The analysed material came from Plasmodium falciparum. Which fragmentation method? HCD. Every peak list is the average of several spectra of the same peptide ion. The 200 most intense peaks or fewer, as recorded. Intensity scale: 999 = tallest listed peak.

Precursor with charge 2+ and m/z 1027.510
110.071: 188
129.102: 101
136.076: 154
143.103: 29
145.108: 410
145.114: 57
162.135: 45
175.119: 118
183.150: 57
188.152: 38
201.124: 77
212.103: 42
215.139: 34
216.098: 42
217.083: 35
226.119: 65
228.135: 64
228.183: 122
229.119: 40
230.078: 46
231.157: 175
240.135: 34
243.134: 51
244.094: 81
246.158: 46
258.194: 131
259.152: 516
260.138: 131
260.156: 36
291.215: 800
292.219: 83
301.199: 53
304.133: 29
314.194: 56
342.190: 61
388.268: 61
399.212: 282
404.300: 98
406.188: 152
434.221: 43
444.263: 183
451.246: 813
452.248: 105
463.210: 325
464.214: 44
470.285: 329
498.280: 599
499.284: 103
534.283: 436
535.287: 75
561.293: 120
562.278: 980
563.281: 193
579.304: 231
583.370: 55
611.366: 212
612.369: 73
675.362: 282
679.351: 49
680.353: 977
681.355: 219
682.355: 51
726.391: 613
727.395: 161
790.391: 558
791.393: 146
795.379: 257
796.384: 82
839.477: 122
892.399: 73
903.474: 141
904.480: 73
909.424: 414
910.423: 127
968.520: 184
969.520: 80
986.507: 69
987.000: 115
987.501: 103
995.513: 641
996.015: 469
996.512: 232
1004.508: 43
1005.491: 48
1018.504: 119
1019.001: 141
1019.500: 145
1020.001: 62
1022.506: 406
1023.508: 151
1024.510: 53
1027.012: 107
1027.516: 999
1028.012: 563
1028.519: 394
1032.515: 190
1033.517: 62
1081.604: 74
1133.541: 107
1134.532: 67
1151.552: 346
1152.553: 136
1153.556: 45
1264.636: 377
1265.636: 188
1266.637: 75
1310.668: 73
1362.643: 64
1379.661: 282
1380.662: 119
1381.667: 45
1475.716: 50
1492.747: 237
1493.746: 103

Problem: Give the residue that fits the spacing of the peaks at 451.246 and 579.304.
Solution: Taking the difference yields 128.058, in agreement with glutamine (Q), residue mass 128.059.

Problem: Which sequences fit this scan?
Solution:
- [+144.1021]-NM[+15.9949]GVLDLELNDTQC[+57.0215]K[+144.1021]: 0.99

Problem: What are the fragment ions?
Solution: 145.108 -> tag ion, 201.124 -> internal-LD-CO, 215.139 -> internal-LE-CO, 217.083 -> internal-DT, 228.135 -> internal-LN, 229.119 -> internal-LD, 230.078 -> internal-ND, 231.157 -> a1, 243.134 -> internal-LE, 259.152 -> b1, 260.156 -> b1 isotope, 291.215 -> y1, 292.219 -> y1 isotope, 304.133 -> internal-M[+15.9949]GV, 342.190 -> b2-CH4SO, 399.212 -> b3-CH4SO, 406.188 -> b2, 434.221 -> y2-NH3, 451.246 -> y2, 452.248 -> y2 isotope, 463.210 -> b3, 464.214 -> b3 isotope, 498.280 -> b4-CH4SO, 499.284 -> b4-CH4SO isotope, 534.283 -> a4, 535.287 -> a4 isotope, 561.293 -> y3-H2O, 562.278 -> b4, 563.281 -> b4 isotope, 579.304 -> y3, 611.366 -> b5-CH4SO, 612.369 -> b5-CH4SO isotope, 675.362 -> b5, 680.353 -> y4, 681.355 -> y4 isotope, 682.355 -> y4 2nd isotope, 726.391 -> b6-CH4SO, 727.395 -> b6-CH4SO isotope, 790.391 -> b6, 791.393 -> b6 isotope, 795.379 -> y5, 796.384 -> y5 isotope, 839.477 -> b7-CH4SO, 892.399 -> y6-NH3, 903.474 -> b7, 904.480 -> b7 isotope, 909.424 -> y6, 910.423 -> y6 isotope, 968.520 -> b8-CH4SO, 969.520 -> b8-CH4SO isotope, 995.513 -> prec-CH4SO++, 996.015 -> prec-CH4SO++ isotope, 996.512 -> prec-CH4SO++ 2nd isotope, 1004.508 -> a8, 1018.504 -> prec-H2O++, 1019.001 -> prec-H2O++ isotope, 1019.500 -> prec-H2O++ 2nd isotope, 1020.001 -> prec-H2O++ 3rd isotope, 1022.506 -> y7, 1023.508 -> y7 isotope, 1024.510 -> y7 2nd isotope, 1027.516 -> prec++, 1028.012 -> prec++ isotope, 1028.519 -> prec++ 2nd isotope, 1032.515 -> b8, 1033.517 -> b8 isotope, 1081.604 -> b9-CH4SO, 1133.541 -> y8-H2O, 1134.532 -> y8-H2O isotope, 1151.552 -> y8, 1152.553 -> y8 isotope, 1153.556 -> y8 2nd isotope, 1264.636 -> y9, 1265.636 -> y9 isotope, 1266.637 -> y9 2nd isotope, 1310.668 -> b11-CH4SO, 1362.643 -> y10-NH3, 1379.661 -> y10, 1380.662 -> y10 isotope, 1381.667 -> y10 2nd isotope, 1475.716 -> b12, 1492.747 -> y11, 1493.746 -> y11 isotope

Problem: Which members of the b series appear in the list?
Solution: b1, b2, b3, b4, b5, b6, b7, b8 and b12.

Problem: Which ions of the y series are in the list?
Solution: y1, y2, y3, y4, y5, y6, y7, y8, y9, y10 and y11.